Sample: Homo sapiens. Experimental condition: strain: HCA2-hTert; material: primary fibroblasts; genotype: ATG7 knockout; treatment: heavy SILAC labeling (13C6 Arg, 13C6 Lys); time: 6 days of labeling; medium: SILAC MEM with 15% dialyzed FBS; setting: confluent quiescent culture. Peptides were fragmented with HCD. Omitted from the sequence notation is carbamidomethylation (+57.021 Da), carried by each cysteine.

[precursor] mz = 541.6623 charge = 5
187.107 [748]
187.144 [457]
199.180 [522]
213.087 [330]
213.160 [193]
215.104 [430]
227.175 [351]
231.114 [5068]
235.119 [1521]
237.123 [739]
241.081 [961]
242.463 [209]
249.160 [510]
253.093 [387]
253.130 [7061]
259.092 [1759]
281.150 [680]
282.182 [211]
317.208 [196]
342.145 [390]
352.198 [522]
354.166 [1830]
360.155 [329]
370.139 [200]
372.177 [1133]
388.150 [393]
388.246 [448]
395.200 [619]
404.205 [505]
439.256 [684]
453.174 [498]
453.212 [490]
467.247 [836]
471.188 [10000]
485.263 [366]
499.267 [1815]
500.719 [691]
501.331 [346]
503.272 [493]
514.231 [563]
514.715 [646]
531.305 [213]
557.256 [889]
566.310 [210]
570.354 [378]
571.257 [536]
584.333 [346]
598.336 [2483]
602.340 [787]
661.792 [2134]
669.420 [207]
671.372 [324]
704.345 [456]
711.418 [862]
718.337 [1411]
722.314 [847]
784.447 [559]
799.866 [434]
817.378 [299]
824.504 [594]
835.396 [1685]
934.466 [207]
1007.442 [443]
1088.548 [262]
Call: SLHDPDGLVATYISEVHEHDGHLY
How sure: fairly confident
Matched intensity: 13% | Organism: Homo sapiens | Observed mass: 2703.275 Da
Annotation:
- 453.212: b4
- 661.792: y11 2+
- 718.337: y12 2+
- 722.314: b7
- 799.866: y13 2+
- 817.378: b8-H2O
- 835.396: b8
- 934.466: b9
- 1007.442: y8
- 1088.548: b11-H2O